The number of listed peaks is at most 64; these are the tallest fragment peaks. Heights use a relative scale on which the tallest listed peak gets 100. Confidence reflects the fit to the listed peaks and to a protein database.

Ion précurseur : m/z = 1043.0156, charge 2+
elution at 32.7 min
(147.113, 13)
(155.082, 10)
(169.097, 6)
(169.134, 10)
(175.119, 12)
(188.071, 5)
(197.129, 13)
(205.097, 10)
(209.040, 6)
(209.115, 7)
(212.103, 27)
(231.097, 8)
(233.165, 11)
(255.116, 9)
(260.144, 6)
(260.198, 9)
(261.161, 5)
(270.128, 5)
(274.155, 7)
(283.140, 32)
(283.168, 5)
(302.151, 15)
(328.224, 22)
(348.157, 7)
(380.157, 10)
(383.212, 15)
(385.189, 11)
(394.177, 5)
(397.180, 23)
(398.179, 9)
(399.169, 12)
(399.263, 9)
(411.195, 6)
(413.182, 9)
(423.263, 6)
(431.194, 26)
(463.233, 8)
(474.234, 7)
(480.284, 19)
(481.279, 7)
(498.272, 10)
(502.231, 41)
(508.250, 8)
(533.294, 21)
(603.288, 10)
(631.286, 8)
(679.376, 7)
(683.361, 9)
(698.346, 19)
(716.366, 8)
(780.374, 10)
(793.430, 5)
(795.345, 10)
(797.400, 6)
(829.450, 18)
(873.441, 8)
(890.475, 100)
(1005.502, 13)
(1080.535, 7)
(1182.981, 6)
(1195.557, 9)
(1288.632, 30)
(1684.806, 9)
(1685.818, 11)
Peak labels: 147.11 = y1+ | 260.20 = y2+ | 423.26 = y3+ | 480.28 = y4+ | 679.38 = y6+ | 793.43 = y7+ | 890.48 = y8+ | 1005.50 = y9+ | 1288.63 = y11+ | 1684.81 = y15+ | 498.27 = b4+ | 683.36 = b6+ | 797.40 = b7+ | 1080.54 = b9+ | 1195.56 = b10+ | 873.44 = y8-NH3+ | 255.12 = b2-H2O+ | 383.21 = b3-H2O+ | 780.37 = b7-NH3+ | 283.14 = internal-PNA | 399.17 = internal-PWD | 631.29 = internal-PNAQGY | 1685.82 = y15+ 13C
Candidate: (fo)-LMKPNANPWDPNAQGYLK
Conf.: moderate

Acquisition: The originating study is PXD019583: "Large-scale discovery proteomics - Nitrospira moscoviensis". The biological material was derived from Nitrospira moscoviensis. Experimental condition: strain: M-1; genome: NZ_CP011801.1; material: cells; medium: NOB mineral salts medium with nitrite; setting: membrane bioreactor, steady state; extract: membrane protein fraction (DDM solubilised). The digesting enzyme was trypsin. The instrument was Q Exactive.